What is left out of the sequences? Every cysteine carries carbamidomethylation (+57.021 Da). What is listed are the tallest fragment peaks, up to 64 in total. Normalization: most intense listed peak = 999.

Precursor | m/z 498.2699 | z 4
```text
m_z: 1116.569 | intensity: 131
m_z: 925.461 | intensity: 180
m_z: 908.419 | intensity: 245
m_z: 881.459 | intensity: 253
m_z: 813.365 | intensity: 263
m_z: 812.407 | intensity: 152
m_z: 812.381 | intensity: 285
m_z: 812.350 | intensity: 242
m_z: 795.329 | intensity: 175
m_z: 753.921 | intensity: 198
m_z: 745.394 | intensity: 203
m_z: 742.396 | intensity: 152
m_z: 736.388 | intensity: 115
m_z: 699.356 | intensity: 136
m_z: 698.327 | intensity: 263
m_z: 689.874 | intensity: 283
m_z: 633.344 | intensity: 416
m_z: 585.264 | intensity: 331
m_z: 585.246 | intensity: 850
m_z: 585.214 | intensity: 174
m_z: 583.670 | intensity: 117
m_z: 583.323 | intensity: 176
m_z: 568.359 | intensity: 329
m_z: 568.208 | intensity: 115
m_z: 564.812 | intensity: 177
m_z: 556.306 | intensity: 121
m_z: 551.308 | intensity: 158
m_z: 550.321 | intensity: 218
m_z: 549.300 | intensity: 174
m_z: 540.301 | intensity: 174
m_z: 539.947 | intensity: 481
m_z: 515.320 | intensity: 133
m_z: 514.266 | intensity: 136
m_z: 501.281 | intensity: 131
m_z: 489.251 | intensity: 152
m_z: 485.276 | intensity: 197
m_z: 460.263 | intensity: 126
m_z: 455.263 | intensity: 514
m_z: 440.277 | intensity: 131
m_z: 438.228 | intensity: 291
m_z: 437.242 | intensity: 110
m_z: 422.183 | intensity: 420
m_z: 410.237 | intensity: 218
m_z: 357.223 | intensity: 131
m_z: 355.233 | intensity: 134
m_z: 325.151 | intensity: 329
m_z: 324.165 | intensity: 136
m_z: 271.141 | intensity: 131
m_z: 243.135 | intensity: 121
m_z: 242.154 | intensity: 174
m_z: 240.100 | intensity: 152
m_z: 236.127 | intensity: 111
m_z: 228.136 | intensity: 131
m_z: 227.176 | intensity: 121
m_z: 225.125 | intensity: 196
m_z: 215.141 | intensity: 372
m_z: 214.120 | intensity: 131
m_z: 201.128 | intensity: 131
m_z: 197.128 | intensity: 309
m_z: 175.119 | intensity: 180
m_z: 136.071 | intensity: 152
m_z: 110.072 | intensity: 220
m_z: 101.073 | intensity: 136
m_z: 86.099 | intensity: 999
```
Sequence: EILQQLHQQLVEAERR, 0.90
PTMs: none; Share of listed intensity explained: 29%; Protein match: LisH domain-containing protein ARMC9 (ARMC9, Q7Z3E5); Residues: 208-223; Precursor neutral mass: 1989.050 Da
Fragment ions:
mz,ion
86.099,imm. L/I
633.344,y_10²⁺
215.141,a_2
689.874,y_11²⁺
110.072,imm. H
745.394,y_12-NH3²⁺
753.921,y_12²⁺
225.125,b_2-H2O
175.119,y_1
564.812,y_9²⁺
583.323,y_14³⁺
742.396,y_6-NH3
514.266,y_4-NH3
355.233,internal ILQ
460.263,y_3
556.306,y_9-NH3²⁺
243.135,b_2

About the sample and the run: Taxonomy: Homo sapiens. Deep one-shot shotgun proteome profiling of an adult human dermal fibroblast cell line using a two-meter monolithic silica C18 capillary column without prefractionation. Triplicate measurements were merged to build a customised protein database for a project on iPS cells. The proteins were cleaved with trypsin. Acquisition instrument: TripleTOF 5600.